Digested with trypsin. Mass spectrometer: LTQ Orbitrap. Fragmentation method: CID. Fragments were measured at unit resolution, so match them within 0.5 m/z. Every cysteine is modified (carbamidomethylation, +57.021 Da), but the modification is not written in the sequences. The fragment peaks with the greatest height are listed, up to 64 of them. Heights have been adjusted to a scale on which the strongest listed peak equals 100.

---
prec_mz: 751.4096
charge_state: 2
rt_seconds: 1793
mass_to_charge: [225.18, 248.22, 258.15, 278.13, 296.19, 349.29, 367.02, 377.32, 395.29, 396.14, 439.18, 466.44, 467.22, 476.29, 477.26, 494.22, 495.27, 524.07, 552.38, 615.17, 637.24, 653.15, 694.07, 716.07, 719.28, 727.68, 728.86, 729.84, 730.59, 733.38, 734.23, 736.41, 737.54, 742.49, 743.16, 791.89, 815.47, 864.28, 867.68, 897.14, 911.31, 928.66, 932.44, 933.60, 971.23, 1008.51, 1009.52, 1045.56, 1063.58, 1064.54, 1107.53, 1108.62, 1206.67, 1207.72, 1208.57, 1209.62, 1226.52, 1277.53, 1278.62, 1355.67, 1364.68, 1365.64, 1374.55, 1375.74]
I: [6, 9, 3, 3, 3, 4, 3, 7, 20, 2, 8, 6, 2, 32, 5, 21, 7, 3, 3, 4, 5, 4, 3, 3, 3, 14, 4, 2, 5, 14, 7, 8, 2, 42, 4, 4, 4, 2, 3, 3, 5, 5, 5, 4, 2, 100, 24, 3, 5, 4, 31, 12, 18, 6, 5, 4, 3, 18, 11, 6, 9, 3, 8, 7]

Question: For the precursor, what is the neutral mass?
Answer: 1500.805 Da, obtained as 2 × (m/z − 1.00728).

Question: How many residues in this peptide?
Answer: Peptide length = 13 residues.

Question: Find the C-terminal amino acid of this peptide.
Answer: Lysine (K).

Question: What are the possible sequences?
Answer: HSAVVPYPVLYEK (prob. 0.99)

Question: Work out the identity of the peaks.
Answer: y3 439.18; y4 552.38; y8 1008.51; y9 1107.53; y10 1206.67; y11 1277.53; y12 1364.68; b2 225.18; b3 296.19; b4 395.29; b5 494.22; b10 1063.58; b11 1226.52; b12 1355.67; y2-18 258.15; b3-18 278.13; b5-18 476.29; b7-18 736.41; b9-18 932.44; b10-18 1045.56; precursor-18^2+ 742.49; b4 13C 396.14; b5-18 13C 477.26; b5 13C 495.27; b7-18 13C 737.54; b9-18 13C 933.60; y8 13C 1009.52; b10 13C 1064.54; y9 13C 1108.62; y10 13C 1207.72; y11 13C 1278.62; y12 13C 1365.64